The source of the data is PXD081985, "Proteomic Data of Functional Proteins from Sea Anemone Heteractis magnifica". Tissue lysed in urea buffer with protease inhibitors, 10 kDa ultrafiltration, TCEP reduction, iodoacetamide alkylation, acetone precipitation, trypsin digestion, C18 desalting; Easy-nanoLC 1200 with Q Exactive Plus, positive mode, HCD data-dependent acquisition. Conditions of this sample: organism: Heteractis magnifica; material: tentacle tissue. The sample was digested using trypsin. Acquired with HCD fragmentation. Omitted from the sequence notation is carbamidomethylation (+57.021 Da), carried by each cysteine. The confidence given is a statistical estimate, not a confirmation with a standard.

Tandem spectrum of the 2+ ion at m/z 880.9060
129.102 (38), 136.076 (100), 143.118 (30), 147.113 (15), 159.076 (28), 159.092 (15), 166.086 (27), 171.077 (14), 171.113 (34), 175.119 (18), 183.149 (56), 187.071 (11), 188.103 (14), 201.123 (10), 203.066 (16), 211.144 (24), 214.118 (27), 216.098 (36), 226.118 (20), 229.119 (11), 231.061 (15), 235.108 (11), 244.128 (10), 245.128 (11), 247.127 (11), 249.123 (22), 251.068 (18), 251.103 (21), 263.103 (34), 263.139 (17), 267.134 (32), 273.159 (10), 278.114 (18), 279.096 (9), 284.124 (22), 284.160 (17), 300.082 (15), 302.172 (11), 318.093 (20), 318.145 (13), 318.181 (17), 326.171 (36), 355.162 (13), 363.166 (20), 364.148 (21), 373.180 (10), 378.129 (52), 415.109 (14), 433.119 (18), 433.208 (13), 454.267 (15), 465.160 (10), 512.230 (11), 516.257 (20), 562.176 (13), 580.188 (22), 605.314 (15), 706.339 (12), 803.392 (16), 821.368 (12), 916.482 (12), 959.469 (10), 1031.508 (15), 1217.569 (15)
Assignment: DAPIDKEGYLDYNTF
Confidence in the match: 85%
Alternative assignments: something unlisted (15%)
Mods: none; Chemical formula: C80H113N17O28; Theoretical neutral mass: 1759.7941 Da; Error: +1.9 ppm; Intensity explained: 28%; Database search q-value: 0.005; Measured neutral mass: 1759.797 Da; Specificity: one end was not made by the enzyme; Residues whose order the peaks leave open: D1-A2, I4-D5, K6-D11, Y12-N13
Ion assignments:
  136.08 immonium Y
  159.08 a2+
  166.09 y1+
  187.07 b2+
  249.12 y2-H2O+
  267.13 y2+
  284.12 b3+
  326.17 int PID
  363.17 y3-H2O+
  364.15 y3-NH3+
  454.27 int PIDK
  512.23 b5+
  1217.57 b11+